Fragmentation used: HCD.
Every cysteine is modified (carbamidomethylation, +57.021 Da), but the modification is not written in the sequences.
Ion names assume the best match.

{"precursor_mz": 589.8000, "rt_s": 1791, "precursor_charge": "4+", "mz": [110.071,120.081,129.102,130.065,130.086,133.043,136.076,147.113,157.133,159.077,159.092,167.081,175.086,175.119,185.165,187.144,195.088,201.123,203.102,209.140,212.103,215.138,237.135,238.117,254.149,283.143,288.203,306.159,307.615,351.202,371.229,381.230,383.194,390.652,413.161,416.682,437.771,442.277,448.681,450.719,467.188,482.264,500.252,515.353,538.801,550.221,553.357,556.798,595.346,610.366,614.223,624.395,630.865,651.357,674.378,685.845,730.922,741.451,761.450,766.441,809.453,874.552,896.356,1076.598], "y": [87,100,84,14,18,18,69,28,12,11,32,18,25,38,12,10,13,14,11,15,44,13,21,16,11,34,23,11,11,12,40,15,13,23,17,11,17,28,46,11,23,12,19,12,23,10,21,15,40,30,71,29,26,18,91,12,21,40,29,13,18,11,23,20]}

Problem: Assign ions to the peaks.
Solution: {"175.119": "y1 +R", "288.203": "y2 +L", "553.357": "y4 +HK", "624.395": "y5 +A", "761.450": "y6 +H", "381.230": "y6++", "437.771": "y7++ +L", "1076.598": "y9 +SD", "538.801": "y9++", "595.346": "y10++ +L", "630.865": "y11++ +A", "674.378": "y12++ +S", "730.922": "y13++ +L", "766.441": "y14++ +A", "237.135": "b2 +HV", "467.188": "b4 +DD", "614.223": "b5 +M(+15.99)", "307.615": "b5++", "413.161": "b7++ +PN", "896.356": "b8 +A", "448.681": "b8++", "550.221": "b5-CH4SO", "209.140": "a2", "159.077": "internal SA", "201.123": "internal LS", "212.103": "internal PN", "110.071": "imm(H)"}

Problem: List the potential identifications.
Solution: HVDDM(+15.99)PNALSALSDLHAHKLR (0.99)

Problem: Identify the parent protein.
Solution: Hemoglobin subunit alpha (HBA1, P69905), residues 73 to 93.

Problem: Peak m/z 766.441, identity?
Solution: The annotation at m/z 766.441 is y14++, which stands for the last 14 residues (ALSALSDLHAHKLR), charge 2+.